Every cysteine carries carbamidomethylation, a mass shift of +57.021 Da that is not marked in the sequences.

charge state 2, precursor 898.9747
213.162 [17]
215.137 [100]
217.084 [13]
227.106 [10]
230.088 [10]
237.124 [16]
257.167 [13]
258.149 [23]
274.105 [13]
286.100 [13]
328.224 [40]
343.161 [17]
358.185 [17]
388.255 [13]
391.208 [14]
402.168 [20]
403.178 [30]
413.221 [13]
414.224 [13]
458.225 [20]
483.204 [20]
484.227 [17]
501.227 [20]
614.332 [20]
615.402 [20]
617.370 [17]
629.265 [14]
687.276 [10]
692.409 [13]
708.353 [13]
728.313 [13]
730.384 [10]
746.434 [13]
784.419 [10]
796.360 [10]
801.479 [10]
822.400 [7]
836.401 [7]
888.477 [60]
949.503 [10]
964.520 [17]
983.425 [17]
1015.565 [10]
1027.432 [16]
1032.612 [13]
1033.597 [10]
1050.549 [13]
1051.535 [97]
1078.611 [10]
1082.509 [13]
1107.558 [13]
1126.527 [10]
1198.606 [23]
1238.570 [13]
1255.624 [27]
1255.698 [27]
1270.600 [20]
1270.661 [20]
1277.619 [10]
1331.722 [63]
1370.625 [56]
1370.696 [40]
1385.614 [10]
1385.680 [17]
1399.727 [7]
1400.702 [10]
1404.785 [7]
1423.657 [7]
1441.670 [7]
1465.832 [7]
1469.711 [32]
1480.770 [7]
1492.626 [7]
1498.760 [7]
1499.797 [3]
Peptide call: TLLVDGFYSADQVLQK 0.90
Elemental formula: C82H129N19O26
Error: -0.4 ppm
Share of listed intensity explained: 32%
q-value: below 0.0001
Peak assignments: 215.137 [b2], 1051.535 [y9], 888.477 [y8], 328.224 [b3], 1469.711 [y13], 1255.624 [y11], 1198.606 [y10], 258.149 [y2-NH3], 343.161 [internal DQV], 388.255 [y3], 784.419 [y7-NH3]

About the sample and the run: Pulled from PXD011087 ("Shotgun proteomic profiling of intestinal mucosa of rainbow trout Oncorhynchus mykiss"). The sample comes from Oncorhynchus mykiss. Recorded for this sample: material: posterior intestinal mucosa; treatment: Yersinia ruckeri biotype 1 (CSF007-82) bath exposure; time: 3 days post exposure; extract: FASP tryptic digest. Cleaved with trypsin. Note that the instrument was TripleTOF 5600.